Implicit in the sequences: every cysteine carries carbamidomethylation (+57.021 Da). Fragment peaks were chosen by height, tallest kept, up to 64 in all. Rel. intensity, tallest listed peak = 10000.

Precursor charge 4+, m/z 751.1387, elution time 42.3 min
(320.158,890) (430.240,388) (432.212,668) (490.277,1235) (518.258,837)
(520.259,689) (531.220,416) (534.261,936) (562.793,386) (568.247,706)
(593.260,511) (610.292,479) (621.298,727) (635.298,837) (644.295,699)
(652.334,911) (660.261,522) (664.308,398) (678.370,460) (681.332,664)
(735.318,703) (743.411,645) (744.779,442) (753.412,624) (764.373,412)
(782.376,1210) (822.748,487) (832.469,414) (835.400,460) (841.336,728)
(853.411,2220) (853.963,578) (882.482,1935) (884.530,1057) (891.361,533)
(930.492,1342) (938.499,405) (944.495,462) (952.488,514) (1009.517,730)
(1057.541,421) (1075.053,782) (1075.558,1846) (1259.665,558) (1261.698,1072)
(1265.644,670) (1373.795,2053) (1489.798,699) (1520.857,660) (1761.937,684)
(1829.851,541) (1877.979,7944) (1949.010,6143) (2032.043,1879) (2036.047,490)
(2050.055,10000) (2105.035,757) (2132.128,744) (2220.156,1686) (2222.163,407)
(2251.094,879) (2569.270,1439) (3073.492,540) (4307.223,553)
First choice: TAFISDFAVTADGNAFIGDIKDKVTAWK, 90%
Calculated mass: 3000.5233 Da
Mass error: +0.8 ppm
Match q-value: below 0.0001
Protein match: Inter-alpha-trypsin inhibitor heavy chain H1 (ITIH1, P19827)
Protein positions: 94-121
Organism: Homo sapiens
Precursor neutral mass: 3000.526 Da
Order taken from the database: T1-F3, S5-D6, D12-A15, I17-K28
Fragment annotation:
(320.158,890)[b(3)] (430.240,388)[unassigned] (432.212,668)[unassigned] (490.277,1235)[unassigned] (518.258,837)[unassigned]
(520.259,689)[unassigned] (531.220,416)[unassigned] (534.261,936)[unassigned] (562.793,386)[unassigned] (568.247,706)[unassigned]
(593.260,511)[unassigned] (610.292,479)[unassigned] (621.298,727)[unassigned] (635.298,837)[b(6)] (644.295,699)[unassigned]
(652.334,911)[unassigned] (660.261,522)[unassigned] (664.308,398)[unassigned] (678.370,460)[unassigned] (681.332,664)[unassigned]
(735.318,703)[unassigned] (743.411,645)[unassigned] (744.779,442)[unassigned] (753.412,624)[unassigned] (764.373,412)[b(7)-H2O]
(782.376,1210)[b(7)] (822.748,487)[unassigned] (832.469,414)[unassigned] (835.400,460)[b(8)-H2O] (841.336,728)[unassigned]
(853.411,2220)[b(8)] (853.963,578)[unassigned] (882.482,1935)[unassigned] (884.530,1057)[unassigned] (891.361,533)[unassigned]
(930.492,1342)[y(17)-H2O^2+] (938.499,405)[unassigned] (944.495,462)[unassigned] (952.488,514)[b(9)] (1009.517,730)[unassigned]
(1057.541,421)[unassigned] (1075.053,782)[y(20)^2+] (1075.558,1846)[y(20)^2+ isotope] (1259.665,558)[unassigned] (1261.698,1072)[unassigned]
(1265.644,670)[unassigned] (1373.795,2053)[y(12)] (1489.798,699)[unassigned] (1520.857,660)[y(13)] (1761.937,684)[unassigned]
(1829.851,541)[unassigned] (1877.979,7944)[y(17)] (1949.010,6143)[y(18)] (2032.043,1879)[y(19)-H2O] (2036.047,490)[unassigned]
(2050.055,10000)[y(19)] (2105.035,757)[unassigned] (2132.128,744)[y(20)-NH3] (2220.156,1686)[y(21)] (2222.163,407)[unassigned]
(2251.094,879)[unassigned] (2569.270,1439)[y(24)] (3073.492,540)[unassigned] (4307.223,553)[unassigned]

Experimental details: The sample comes from Homo sapiens. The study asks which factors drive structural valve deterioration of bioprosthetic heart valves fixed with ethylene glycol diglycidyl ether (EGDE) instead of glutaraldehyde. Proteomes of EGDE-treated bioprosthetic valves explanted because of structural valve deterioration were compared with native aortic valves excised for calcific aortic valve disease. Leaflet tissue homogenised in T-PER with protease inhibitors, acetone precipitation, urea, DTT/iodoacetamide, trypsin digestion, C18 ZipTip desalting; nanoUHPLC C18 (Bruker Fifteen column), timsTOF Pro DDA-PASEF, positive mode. Protease for the digest: trypsin.